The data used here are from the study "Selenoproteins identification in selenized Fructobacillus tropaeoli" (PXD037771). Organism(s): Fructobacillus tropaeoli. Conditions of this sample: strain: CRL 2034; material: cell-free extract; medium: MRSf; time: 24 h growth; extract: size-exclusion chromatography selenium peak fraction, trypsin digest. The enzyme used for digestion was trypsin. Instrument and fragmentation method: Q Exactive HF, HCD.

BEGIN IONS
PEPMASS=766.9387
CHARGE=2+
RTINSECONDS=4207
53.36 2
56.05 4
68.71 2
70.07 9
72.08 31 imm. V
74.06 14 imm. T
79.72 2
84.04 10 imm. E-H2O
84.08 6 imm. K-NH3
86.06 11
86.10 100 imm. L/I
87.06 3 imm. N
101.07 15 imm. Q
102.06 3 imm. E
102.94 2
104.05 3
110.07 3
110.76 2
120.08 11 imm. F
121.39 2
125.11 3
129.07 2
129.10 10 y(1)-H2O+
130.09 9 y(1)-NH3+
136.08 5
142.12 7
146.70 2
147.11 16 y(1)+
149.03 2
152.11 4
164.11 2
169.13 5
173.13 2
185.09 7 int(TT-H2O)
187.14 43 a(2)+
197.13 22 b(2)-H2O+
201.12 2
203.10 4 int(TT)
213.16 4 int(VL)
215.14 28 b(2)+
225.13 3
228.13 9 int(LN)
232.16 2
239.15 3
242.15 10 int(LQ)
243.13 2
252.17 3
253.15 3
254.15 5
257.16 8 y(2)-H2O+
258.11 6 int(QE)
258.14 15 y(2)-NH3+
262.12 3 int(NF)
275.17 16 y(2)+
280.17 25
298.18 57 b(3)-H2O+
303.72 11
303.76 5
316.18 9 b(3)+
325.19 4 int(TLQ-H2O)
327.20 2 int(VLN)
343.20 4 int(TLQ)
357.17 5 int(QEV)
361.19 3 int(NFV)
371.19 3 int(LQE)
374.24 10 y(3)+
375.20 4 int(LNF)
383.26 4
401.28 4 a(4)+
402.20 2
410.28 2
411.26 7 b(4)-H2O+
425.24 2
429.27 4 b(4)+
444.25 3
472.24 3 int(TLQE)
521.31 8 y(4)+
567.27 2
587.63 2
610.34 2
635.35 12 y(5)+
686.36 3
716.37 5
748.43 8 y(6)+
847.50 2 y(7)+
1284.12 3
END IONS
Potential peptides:
1) LTTLQEVLNFVQK (0.99)
PTMs: none | Formula: C70H117N17O21 | Calculated mass: 1531.8610 Da | Precursor mass error: +1.2 ppm | Matched intensity: 77% | Source protein: Probable 2-(5''-triphosphoribosyl)-3'-dephosphocoenzyme-A synthase (citG, A0ABN9YK88) | Protein positions: 308-320 | Neutral mass: 1531.863 Da | Termini: one end was not made by the enzyme